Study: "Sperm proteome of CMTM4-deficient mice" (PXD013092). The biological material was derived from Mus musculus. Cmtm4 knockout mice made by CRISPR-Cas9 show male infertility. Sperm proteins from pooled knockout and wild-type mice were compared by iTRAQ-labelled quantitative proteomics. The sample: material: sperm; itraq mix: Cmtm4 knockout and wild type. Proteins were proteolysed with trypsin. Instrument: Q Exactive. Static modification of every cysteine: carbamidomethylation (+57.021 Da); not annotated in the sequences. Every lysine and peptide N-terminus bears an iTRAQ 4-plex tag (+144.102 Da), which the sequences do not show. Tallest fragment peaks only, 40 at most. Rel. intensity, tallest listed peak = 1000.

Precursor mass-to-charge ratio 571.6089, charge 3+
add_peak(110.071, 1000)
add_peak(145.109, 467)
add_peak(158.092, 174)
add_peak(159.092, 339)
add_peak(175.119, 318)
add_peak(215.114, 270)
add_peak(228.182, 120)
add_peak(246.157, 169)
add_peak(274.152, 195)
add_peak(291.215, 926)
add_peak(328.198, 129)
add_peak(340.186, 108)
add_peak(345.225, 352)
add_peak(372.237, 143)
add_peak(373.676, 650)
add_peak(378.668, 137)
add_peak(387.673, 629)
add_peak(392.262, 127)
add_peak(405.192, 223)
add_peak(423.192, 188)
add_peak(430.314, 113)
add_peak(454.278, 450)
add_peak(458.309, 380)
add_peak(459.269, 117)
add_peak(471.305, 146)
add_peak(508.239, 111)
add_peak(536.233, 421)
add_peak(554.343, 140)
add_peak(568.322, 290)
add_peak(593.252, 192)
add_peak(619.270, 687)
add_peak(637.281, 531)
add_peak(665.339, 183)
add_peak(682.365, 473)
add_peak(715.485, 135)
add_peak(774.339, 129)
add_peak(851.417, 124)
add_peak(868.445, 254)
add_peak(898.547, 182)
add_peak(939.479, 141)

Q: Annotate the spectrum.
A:
imm. H 110.071
intact tag 145.109
imm. W 159.092
a1 246.157
b1 274.152
y1 291.215
b5-H2O 2+ 378.668
b5 2+ 387.673
b2 405.192
b6 2+ 423.192
y2 454.278
a3 508.239
b3 536.233
y3 568.322
b4-H2O 619.270
b4 637.281
y4-NH3 665.339
y4 682.365
b5 774.339
y5-NH3 851.417
y5 868.445
y6 939.479

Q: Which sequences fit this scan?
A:
1. EMMTHAWNNYK - secure

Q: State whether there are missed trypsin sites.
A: Count: 0.